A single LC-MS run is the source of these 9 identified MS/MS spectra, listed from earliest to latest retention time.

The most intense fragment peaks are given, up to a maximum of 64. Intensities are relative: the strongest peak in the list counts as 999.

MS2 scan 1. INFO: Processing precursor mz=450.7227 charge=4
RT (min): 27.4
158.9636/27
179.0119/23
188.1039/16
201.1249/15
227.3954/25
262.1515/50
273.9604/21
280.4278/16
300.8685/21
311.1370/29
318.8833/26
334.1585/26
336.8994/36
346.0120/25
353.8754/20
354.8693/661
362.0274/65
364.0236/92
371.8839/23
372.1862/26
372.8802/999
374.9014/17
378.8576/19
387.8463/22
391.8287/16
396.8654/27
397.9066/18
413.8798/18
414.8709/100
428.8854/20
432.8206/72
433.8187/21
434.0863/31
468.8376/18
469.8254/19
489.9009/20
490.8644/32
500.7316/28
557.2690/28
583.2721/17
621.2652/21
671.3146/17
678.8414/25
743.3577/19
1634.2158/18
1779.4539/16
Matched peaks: {"262.15": "y2", "621.27": "y5", "311.14": "y5++", "500.73": "y8++", "334.16": "y8+++", "557.27": "y9++", "678.84": "y11++", "743.36": "y12++", "671.31": "y6-CH4SO", "188.10": "a2"}
Rank 1: NTVEKDIHKNPM(ox)DSR (0.90)
Mods: oxidation on M12 | Chemical formula: C73H122N24O27S | Backbone bonds with an ion: 6 of 14 | Neutral mass: 1798.862 Da

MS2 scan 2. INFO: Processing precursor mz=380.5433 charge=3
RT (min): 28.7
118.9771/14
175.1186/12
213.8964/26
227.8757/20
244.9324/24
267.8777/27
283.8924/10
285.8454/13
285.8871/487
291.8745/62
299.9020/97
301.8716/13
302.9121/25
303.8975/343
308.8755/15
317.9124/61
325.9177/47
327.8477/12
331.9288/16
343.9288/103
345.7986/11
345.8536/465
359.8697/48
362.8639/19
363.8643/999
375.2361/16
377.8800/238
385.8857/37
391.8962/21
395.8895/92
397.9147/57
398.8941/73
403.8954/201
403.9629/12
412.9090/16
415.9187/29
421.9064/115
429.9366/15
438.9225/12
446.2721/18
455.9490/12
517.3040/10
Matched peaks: {"175.12": "y1", "375.24": "y3", "446.27": "y4", "517.30": "y5"}
Rank 1: HIEKDAALSR (0.90)
Mods: none | Chemical formula: C48H82N16O16 | Backbone bonds with an ion: 4 of 9 | Neutral mass: 1138.608 Da

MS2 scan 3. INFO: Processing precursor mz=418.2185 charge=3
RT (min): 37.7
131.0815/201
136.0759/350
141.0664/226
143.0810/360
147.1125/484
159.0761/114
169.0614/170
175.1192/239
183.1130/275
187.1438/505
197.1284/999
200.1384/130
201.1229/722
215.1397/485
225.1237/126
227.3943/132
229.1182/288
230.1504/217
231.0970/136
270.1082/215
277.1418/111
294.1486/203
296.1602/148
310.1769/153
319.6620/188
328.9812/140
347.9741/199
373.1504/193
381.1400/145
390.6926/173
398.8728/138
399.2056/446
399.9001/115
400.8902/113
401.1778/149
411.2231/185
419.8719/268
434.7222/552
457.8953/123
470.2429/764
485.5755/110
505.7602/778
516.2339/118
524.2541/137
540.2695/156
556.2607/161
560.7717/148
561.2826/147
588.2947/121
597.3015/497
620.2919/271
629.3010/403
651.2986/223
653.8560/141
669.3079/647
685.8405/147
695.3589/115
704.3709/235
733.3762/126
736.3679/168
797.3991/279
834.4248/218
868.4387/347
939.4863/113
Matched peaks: {"147.11": "y1", "310.18": "y2", "411.22": "y3", "540.27": "y4", "669.31": "y5", "797.40": "y6", "399.21": "y6++", "868.44": "y7", "434.72": "y7++", "939.49": "y8", "470.24": "y8++", "505.76": "y9++", "651.30": "y5-H2O", "390.69": "y6-NH3++", "225.12": "b2-H2O", "296.16": "b3-H2O", "215.14": "a2", "136.08": "immonium Y"}
Rank 1: ELAAAKEETYK (0.99)
Mods: none | Chemical formula: C55H89N13O20 | Backbone bonds with an ion: 9 of 10 | Neutral mass: 1251.634 Da

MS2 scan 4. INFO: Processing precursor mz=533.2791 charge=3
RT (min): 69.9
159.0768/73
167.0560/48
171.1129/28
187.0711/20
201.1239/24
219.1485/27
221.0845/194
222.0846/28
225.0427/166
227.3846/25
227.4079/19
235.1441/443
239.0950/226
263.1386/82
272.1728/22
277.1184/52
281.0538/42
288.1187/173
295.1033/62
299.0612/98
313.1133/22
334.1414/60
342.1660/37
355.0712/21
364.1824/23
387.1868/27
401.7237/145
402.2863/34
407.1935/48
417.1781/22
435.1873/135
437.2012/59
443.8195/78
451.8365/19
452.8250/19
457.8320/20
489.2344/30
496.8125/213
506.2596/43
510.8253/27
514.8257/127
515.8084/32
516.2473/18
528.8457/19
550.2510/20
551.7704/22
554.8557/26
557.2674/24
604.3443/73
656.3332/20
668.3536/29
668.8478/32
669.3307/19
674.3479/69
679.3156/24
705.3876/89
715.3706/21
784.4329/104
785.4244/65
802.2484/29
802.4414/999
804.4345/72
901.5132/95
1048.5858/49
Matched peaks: {"402.29": "y3", "604.34": "y5", "705.39": "y6", "802.44": "y7", "401.72": "y7++", "901.51": "y8", "1048.59": "y9", "668.35": "y12++", "263.14": "b2", "364.18": "b3", "550.25": "b5", "784.43": "y7-H2O", "785.42": "y7-NH3", "679.32": "b6-H2O", "235.14": "a2", "159.08": "TG internal", "187.07": "GE internal", "201.12": "VT internal", "277.12": "EF internal", "288.12": "TGE internal", "334.14": "GEF internal", "387.19": "VTGE internal", "435.19": "TGEF internal", "557.27": "PTSDR internal", "656.33": "PTSDRV internal"}
Rank 1: YVTGEFVPTSDRVK (0.99)
Mods: none | Chemical formula: C72H112N18O23 | Backbone bonds with an ion: 8 of 13 | Neutral mass: 1596.815 Da

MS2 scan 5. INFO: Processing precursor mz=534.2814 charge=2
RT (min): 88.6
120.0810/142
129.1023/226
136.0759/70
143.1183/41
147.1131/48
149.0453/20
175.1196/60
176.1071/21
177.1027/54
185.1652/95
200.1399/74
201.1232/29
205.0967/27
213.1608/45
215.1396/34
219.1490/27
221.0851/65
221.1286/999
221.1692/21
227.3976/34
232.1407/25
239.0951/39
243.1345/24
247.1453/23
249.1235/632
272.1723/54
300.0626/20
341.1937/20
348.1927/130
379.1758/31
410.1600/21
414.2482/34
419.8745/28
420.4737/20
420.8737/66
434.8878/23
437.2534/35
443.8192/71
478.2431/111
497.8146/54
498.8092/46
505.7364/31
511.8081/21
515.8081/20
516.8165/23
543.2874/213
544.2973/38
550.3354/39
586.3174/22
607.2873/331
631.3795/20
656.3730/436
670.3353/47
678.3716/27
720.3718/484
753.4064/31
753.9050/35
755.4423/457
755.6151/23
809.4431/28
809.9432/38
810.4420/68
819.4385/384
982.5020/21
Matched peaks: {"175.12": "y1", "232.14": "y2", "379.18": "y3", "478.24": "y4", "607.29": "y5", "720.37": "y6", "819.44": "y7", "249.12": "b2", "348.19": "b3", "414.25": "y4-CH4SO", "543.29": "y5-CH4SO", "656.37": "y6-CH4SO", "755.44": "y7-CH4SO", "221.13": "a2", "185.17": "VI-CO internal", "213.16": "VI internal", "215.14": "IE-CO internal", "219.15": "FV-CO internal", "243.13": "IE internal", "247.15": "FV internal", "120.08": "immonium F"}
Rank 1: TFVIEVM(ox)GR (0.99)
Mods: oxidation on M7 | Chemical formula: C47H78N12O14S | Backbone bonds with an ion: 7 of 8 | Neutral mass: 1066.548 Da

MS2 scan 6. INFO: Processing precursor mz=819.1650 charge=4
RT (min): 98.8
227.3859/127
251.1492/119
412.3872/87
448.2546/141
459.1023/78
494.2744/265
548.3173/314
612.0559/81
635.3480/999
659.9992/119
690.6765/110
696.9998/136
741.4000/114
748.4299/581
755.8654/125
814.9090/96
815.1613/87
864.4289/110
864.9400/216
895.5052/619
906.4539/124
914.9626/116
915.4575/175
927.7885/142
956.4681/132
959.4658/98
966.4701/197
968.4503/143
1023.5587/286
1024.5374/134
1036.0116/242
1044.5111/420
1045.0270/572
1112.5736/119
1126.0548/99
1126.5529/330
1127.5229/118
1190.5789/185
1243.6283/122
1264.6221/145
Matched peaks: {"548.32": "y5", "635.35": "y6", "748.43": "y7", "895.51": "y8", "448.25": "y8++", "1023.56": "y9", "1243.63": "y11", "494.27": "b4", "741.40": "b12++", "864.43": "b14++", "914.96": "b15++", "1044.51": "b18++", "1126.05": "b19++", "906.45": "b15-NH3++", "956.47": "b16-H2O++", "1036.01": "b18-NH3++", "814.91": "prec-NH3++++", "251.15": "IH internal", "815.16": "prec-NH3++++ isotope", "915.46": "b15++ isotope"}
Rank 1: KDIHPEYRPVVFMDTTTGYQFLSGSTKR (0.90)
Mods: none | Chemical formula: C147H225N39O44S | Backbone bonds with an ion: 11 of 27 | Neutral mass: 3272.631 Da

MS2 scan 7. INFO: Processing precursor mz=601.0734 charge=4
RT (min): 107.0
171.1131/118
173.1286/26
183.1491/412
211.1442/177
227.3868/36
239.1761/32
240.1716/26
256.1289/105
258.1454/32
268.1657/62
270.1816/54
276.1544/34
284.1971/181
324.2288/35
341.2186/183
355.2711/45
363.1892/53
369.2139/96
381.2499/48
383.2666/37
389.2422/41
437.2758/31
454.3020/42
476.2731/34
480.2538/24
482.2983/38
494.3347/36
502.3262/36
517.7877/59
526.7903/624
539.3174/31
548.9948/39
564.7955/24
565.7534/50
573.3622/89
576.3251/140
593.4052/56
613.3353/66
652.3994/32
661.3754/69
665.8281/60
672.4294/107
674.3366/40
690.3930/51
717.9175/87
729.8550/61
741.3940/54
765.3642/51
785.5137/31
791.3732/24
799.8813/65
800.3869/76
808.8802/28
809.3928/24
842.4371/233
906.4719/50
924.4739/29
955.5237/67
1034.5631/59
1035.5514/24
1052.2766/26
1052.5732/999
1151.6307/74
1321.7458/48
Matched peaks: {"276.15": "y2", "389.24": "y3", "502.33": "y4", "573.36": "y5", "672.43": "y6", "785.51": "y7", "665.83": "b12++", "729.86": "b13++", "765.36": "b14++", "808.88": "b15++", "258.15": "y2-H2O", "799.88": "b15-H2O++", "800.39": "b15-NH3++"}
Rank 1: IDQTAHLAHVEDQASLVALLEK (0.90)
Mods: none | Chemical formula: C105H173N29O35 | Backbone bonds with an ion: 9 of 21 | Neutral mass: 2400.264 Da
Further peaks fit a co-eluting peptide: TGPIIGIVPITQHLSEK [z=3] - b3 256.13, y3 363.19, b4 369.21, y4 476.27, b5 482.30, b6 539.32, y5 613.34, b7 652.40, y6 741.39, y7 842.44, y8 955.52, y9 1052.57, y12 1321.75

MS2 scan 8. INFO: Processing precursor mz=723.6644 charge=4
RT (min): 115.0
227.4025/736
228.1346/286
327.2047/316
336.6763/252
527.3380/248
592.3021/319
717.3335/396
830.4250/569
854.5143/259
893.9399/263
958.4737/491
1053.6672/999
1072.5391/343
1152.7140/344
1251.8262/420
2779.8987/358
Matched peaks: {"1053.67": "y9", "527.34": "y9++", "1152.71": "y10", "1251.83": "y11", "717.33": "b7", "830.43": "b8", "958.47": "b9", "1072.54": "b10", "228.13": "NL internal", "327.20": "VVQ internal"}
Rank 1: MGGDRVTIQNLEVVQVVPEKNVILIK (0.90)
Mods: none | Chemical formula: C128H223N35O38S | Backbone bonds with an ion: 7 of 25 | Neutral mass: 2890.628 Da

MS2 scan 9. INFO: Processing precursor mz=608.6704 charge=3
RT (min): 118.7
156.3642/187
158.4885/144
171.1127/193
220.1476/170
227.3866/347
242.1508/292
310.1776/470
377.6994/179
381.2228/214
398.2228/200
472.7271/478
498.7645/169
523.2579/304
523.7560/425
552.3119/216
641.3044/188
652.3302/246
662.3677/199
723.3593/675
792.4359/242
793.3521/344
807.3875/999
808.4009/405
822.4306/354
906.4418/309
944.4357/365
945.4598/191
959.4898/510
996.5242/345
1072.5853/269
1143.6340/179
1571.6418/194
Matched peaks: {"652.33": "y5", "723.36": "y6", "822.43": "y7", "959.49": "y8", "1072.59": "y9", "242.15": "b2", "398.22": "IFH internal"}
Rank 1: IQIFHLLHVAGAYWR (0.90)
Mods: none | Chemical formula: C89H130N24O18 | Backbone bonds with an ion: 6 of 14 | Neutral mass: 1822.989 Da

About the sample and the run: Sampled organism(s): Streptococcus pneumoniae D39. The study examines how the conserved streptococcal S protein (Ess) coordinates cell wall repair and modification in Streptococcus pneumoniae. Proteins interacting with the S protein were identified by GFP-Trap pull-down of a GFP-Ess fusion strain compared with a strain expressing GFP alone as a negative control, followed by LC-MS/MS. Sample details: strain: D39; material: cell lysate; medium: C+Y medium; time: exponential phase (OD600 0.2); extract: GFP-Trap pull-down. Digest: trypsin. Instrument of acquisition: Orbitrap Exploris 480.